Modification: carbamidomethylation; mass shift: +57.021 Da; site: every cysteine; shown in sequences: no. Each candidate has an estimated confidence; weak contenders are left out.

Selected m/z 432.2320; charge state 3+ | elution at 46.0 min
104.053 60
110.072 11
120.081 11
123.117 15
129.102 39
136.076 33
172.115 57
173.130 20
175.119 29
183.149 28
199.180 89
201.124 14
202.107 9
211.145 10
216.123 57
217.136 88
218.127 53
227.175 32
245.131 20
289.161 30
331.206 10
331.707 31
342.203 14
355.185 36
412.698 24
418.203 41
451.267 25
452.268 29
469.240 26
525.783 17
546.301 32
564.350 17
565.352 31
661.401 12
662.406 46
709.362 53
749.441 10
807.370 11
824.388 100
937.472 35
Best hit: MLLIDYKENR, 99%
Mods: none
Elemental formula: C57H95N15O17S
Precursor mass error: -0.7 ppm
Matched intensity: 58%
Cleavages seen: 8 of 9
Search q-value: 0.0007
Observed mass: 1293.674 Da
Order taken from the database: M1-L2
Fragment ions: y6 at 824.388; LL-CO internal at 199.180; a2 at 217.136; imm. M at 104.053; y5 at 709.362; y3 at 418.203; y5++ at 355.185; y7 at 937.472; imm. Y at 136.076; y4 at 546.301; LL internal at 227.175; y2 at 289.161; y1 at 175.119; y7++ at 469.240; y6++ at 412.698; b2 at 245.131; y8++ at 525.783; LID internal at 342.203

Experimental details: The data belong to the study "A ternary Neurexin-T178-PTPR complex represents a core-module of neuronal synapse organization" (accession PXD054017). The study covers Mus musculus and Rattus norvegicus. Sample conditions: genotype: T178B knockdown (shRNA); treatment: affinity purification with anti-PTPRS; method: Q Exactive HF-X, HCD top25. Enzymatic digestion was performed using trypsin.